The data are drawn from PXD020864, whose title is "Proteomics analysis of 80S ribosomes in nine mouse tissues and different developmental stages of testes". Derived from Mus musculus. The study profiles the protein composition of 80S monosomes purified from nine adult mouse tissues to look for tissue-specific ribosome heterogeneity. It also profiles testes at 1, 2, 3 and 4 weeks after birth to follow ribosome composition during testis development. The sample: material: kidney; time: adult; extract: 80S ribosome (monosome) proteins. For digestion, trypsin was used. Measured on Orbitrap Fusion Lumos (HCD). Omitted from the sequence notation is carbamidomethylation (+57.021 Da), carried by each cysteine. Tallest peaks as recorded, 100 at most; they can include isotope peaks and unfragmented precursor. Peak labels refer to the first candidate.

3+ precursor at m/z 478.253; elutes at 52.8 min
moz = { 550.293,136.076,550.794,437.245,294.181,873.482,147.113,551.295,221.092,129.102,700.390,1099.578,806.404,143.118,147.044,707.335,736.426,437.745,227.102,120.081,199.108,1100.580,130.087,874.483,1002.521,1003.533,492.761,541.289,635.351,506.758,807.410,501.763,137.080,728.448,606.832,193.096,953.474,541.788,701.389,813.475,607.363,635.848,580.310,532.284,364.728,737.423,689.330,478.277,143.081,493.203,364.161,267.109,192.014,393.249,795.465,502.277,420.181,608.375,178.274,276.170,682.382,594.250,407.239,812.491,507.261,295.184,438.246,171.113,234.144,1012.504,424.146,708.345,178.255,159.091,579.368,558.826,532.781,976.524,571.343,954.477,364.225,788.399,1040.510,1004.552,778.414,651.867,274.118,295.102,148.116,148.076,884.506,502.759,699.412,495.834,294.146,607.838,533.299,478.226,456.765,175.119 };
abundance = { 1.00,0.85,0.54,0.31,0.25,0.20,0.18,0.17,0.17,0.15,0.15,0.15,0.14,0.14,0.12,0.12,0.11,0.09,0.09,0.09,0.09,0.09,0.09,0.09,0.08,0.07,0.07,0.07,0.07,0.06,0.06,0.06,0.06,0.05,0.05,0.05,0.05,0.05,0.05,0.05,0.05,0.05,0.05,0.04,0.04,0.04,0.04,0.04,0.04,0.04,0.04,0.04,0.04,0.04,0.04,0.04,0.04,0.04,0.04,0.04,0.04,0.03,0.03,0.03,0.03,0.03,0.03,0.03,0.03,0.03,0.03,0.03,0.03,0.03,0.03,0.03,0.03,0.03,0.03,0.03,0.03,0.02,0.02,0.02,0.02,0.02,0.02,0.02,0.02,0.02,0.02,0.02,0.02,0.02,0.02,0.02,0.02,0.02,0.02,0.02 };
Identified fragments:
* 550.293 = y9(2+)
* 136.076 = imm Y
* 550.794 = y9(2+) isotope
* 437.245 = y7(2+)
* 294.181 = y2
* 873.482 = y7
* 147.113 = y1
* 551.295 = y9(2+) 2nd isotope
* 221.092 = b2
* 129.102 = y1-H2O
* 1099.578 = y9
* 143.118 = int GI-CO
* 707.335 = int PEHETL
* 736.426 = y6
* 437.745 = y7(2+) isotope
* 227.102 = int PE
* 120.081 = imm F
* 199.108 = int PE-CO
* 1100.580 = y9 isotope
* 130.087 = y1-NH3
* 874.483 = y7 isotope
* 1002.521 = y8
* 1003.533 = y8 isotope
* 492.761 = y8-H2O(2+)
* 541.289 = y9-H2O(2+)
* 635.351 = y11(2+)
* 501.763 = y8(2+)
* 137.080 = imm Y isotope
* 606.832 = y10(2+)
* 193.096 = a2
* 541.788 = y9-H2O(2+) isotope
* 635.848 = y11(2+) isotope
* 737.423 = y6 isotope
* 493.203 = int PEHE
* 364.161 = int PEH
* 267.109 = int EH
* 393.249 = y3
* 276.170 = y2-H2O
* 594.250 = int PEHET
* 295.184 = y2 isotope
* 438.246 = y7(2+) 2nd isotope
* 171.113 = int GI
* 1012.504 = a9
* 708.345 = int PEHETL isotope
* 1040.510 = b9
* 148.116 = y1 isotope
Call: YGIPEHETLVFK [99%]
Elemental formula: C68H101N15O19
Calculated mass: 1431.7398 Da
Intensity explained: 74%
Backbone bonds with an ion: 9 of 11
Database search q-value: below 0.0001
Protein: 2-acylglycerol O-acyltransferase 1 (Mogat1, Q91ZV4)
Protein positions: 324-335
Organism: Mus musculus
Precursor neutral mass: 1431.737 Da
Order not fixed by the main ion series: E7-L9